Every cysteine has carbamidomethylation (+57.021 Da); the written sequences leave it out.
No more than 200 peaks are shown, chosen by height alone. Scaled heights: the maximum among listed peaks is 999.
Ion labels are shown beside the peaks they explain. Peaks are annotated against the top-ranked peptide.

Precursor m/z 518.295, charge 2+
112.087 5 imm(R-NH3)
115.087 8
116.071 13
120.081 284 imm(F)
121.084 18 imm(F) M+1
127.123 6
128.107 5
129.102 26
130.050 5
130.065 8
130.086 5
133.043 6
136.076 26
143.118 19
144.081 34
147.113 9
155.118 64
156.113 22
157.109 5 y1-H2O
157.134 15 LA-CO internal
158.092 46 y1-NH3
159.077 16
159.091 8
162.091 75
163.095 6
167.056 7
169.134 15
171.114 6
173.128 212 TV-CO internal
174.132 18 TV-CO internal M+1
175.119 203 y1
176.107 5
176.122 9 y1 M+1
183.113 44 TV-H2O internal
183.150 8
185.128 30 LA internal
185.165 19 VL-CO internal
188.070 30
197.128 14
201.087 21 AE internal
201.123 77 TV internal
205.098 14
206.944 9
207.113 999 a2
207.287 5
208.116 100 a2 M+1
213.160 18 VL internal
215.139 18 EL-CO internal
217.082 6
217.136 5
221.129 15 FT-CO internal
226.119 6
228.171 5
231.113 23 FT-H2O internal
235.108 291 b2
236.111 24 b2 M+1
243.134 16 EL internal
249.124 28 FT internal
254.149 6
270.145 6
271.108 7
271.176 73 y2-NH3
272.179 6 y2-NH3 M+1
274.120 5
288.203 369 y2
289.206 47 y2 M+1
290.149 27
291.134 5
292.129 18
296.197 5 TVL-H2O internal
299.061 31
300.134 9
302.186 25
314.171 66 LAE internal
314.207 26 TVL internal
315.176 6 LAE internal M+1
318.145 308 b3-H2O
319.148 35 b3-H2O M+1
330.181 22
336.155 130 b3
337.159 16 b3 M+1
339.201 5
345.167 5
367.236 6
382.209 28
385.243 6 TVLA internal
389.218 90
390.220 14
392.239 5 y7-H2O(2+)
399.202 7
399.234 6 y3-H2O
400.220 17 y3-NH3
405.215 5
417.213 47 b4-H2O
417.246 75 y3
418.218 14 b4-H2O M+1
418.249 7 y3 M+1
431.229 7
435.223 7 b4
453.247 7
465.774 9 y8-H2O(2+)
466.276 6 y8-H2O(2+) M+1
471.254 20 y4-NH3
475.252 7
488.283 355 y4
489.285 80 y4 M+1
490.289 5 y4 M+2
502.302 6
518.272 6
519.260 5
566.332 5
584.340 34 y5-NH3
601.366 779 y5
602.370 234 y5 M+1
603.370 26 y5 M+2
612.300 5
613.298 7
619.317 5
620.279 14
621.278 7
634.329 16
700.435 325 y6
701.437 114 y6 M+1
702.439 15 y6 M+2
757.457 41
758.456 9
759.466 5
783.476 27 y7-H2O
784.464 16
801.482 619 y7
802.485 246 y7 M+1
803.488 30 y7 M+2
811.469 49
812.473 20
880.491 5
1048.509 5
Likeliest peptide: SFTVLAELR (confidence 0.99)
Chemical formula: C47H78N12O14; Monoisotopic mass: 1034.5760 Da; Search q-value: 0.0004; Protein: Mucin-5B (MUC5B, Q9HC84); Residues: 459-467; Species: Homo sapiens; Cleavage: one end was not made by the enzyme

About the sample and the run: The biological material was derived from Homo sapiens. Sample details: material: sputum. Protease used: trypsin. Spectra were acquired on Q Exactive HF.